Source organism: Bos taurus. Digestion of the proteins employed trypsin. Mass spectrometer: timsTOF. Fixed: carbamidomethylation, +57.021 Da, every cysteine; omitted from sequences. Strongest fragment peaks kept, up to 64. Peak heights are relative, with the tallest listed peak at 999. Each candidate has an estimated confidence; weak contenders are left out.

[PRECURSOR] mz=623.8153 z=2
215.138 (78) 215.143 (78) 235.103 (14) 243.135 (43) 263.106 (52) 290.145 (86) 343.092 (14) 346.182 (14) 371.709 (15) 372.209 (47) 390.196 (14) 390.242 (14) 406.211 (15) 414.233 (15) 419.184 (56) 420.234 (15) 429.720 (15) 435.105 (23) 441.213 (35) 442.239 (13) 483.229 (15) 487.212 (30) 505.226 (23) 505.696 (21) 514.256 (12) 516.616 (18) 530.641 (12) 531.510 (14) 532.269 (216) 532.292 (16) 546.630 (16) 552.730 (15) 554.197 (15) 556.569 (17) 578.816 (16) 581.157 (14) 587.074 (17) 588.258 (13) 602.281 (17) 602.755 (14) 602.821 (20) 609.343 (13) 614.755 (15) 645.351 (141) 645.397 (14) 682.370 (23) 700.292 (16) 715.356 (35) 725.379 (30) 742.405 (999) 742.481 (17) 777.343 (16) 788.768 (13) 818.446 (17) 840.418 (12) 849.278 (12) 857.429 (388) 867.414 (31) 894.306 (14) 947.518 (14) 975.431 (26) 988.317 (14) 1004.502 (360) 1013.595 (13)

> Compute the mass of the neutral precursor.
It comes to 1245.616 Da, via (m/z − 1.00728) × 2.

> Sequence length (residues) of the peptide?
A total of 10 residues.

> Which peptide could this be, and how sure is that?
ELFDPIIEDR
Confidence: firm
Other contenders: -

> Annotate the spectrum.
742.405 y6
857.429 y7
1004.502 y8
532.269 y4
645.351 y5
290.145 y2
215.138 a2
419.184 y3
243.135 b2
715.356 b6
487.212 b4-H2O
725.379 y6-NH3
505.226 b4
602.281 b5
371.709 y6(2+)
390.196 b3
840.418 y7-NH3
514.256 y4-H2O

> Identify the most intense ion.
Ion: y6. m/z: 742.405. Corresponds to the last 6 residues (PIIEDR), charge 1+.

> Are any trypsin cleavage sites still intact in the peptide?
Missed cleavages: none.

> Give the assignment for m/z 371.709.
m/z 371.709 is due to y6(2+), that is, the last 6 residues (PIIEDR), charge 2+.